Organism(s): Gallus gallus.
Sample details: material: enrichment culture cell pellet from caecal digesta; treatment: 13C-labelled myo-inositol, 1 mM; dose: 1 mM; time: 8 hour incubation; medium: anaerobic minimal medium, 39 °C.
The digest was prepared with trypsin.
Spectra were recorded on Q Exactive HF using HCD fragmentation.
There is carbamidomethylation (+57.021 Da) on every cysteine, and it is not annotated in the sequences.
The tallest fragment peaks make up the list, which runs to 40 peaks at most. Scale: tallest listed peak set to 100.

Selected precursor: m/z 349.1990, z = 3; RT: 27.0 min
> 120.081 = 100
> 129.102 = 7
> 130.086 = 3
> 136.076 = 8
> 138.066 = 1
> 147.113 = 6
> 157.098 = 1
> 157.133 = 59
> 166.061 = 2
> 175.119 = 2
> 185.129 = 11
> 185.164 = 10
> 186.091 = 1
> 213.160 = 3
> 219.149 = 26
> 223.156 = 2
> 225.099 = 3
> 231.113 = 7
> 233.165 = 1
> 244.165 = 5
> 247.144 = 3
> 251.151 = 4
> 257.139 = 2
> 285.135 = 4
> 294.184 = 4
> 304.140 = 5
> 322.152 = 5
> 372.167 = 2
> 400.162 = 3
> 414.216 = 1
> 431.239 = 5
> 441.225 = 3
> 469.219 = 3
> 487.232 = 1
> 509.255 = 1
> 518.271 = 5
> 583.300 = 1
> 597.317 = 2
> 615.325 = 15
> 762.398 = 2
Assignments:
| m/z | ion |
|---|---|
| 120.081 | imm F |
| 129.102 | y1-H2O |
| 130.086 | y1-NH3 |
| 147.113 | y1 |
| 157.133 | a2 |
| 185.129 | b2 |
| 185.164 | int. LV-CO |
| 213.160 | int. LV |
| 219.149 | int. VF-CO |
| 225.099 | int. SH |
| 247.144 | int. VF |
| 257.139 | int. HF-CO |
| 285.135 | int. HF |
| 294.184 | y2 |
| 304.140 | int. PSH-H2O |
| 322.152 | int. PSH |
| 372.167 | int. SHF |
| 414.216 | y3-NH3 |
| 431.239 | y3 |
| 469.219 | int. FPSH |
| 518.271 | y4 |
| 597.317 | y5-H2O |
| 615.325 | y5 |
| 762.398 | y6 |
Top hit: ALVFPSHFK, probability 0.99
Mods: none; Chemical formula: C52H76N12O11; Precursor error: -0.5 ppm; Bond coverage: 7 of 8; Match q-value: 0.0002; Source protein: Medium-chain acyl-CoA ligase ACSF2, mitochondrial (ACSF2, A0A8V1AJQ5); Organism: Gallus gallus; Stretches of unproven order: A1-L2